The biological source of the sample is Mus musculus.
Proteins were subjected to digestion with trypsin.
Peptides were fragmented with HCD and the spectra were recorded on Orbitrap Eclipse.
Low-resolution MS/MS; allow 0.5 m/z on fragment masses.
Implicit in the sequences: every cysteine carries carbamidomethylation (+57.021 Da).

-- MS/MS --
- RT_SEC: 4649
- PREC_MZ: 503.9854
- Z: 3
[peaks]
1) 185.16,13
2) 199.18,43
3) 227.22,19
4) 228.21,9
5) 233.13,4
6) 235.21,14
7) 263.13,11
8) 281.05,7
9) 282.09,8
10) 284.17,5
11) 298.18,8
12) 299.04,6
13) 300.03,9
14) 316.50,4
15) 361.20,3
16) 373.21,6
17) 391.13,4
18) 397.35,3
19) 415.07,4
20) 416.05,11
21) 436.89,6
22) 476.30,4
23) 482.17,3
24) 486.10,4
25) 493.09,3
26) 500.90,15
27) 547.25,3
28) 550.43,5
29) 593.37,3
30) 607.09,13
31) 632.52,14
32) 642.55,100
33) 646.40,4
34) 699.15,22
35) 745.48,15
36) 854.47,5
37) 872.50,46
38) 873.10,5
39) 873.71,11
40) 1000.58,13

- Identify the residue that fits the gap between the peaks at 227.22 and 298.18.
  The interval measures 70.96 and matches alanine (A), residue mass 71.04.

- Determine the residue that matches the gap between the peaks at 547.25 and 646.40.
  Observed 99.15, residue mass 99.07, matched to valine (V).

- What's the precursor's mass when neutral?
  Result 1508.934 Da; calc: (m/z − 1.00728) × 3.

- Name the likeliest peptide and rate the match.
  LLALVKPEVWTLK - 99%

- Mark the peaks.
  199.18 a2, 227.22 b2, 298.18 b3, 361.20 y3, 436.89 y7 2+, 500.90 y8 2+, 547.25 y4, 550.43 y9 2+, 607.09 y10 2+, 642.55 y11 2+, 646.40 y5, 699.15 y12 2+, 854.47 y7-H2O, 872.50 y7, 1000.58 y8

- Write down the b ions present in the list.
  b2 and b3.

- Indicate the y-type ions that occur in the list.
  y3, y4, y5, y7, y8, y9, y10, y11 and y12.

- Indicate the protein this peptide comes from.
  Proteasome activator complex subunit 2 (Psme2, P97372), residues 103 to 115.

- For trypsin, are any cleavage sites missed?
  Missed cleavages: none.